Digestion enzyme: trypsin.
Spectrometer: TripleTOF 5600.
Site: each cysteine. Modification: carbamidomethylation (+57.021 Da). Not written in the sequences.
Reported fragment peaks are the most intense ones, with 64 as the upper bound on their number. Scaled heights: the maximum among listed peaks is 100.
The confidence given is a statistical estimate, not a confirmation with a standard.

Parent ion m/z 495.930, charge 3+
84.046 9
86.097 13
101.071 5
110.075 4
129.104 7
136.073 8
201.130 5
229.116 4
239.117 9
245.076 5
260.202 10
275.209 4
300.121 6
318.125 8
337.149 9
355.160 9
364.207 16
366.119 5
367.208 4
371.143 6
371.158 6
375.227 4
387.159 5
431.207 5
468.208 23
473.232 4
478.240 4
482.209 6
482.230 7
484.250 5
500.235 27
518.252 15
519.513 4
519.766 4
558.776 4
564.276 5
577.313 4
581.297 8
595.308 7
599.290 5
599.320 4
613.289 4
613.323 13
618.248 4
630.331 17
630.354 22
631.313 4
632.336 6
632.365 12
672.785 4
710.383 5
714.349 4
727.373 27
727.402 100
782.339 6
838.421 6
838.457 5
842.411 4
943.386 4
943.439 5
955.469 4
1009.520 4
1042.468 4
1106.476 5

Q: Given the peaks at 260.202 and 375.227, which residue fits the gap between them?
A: Measured gap 115.025 versus residue mass 115.027: a match to aspartate (D).

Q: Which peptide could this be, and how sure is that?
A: TTDLSIQPPSADLK
Assignment confidence: high

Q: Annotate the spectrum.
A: y2 260.202, y3 375.227, y6 630.354, y7 727.402, y7^2+ 364.207, b3 318.125, b4 431.207, b5 518.252, y1-H2O 129.104, y7-NH3 710.383, b3-H2O 300.121, b5-H2O 500.235, b6-H2O 613.323, b8-H2O 838.421, PSAD internal 371.158, PPSADL internal 581.297, Q-NH3 immonium 84.046, L/I immonium 86.097, Q immonium 101.071

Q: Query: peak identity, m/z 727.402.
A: At m/z 727.402: y7, corresponding to the last 7 residues (PPSADLK), charge 1+.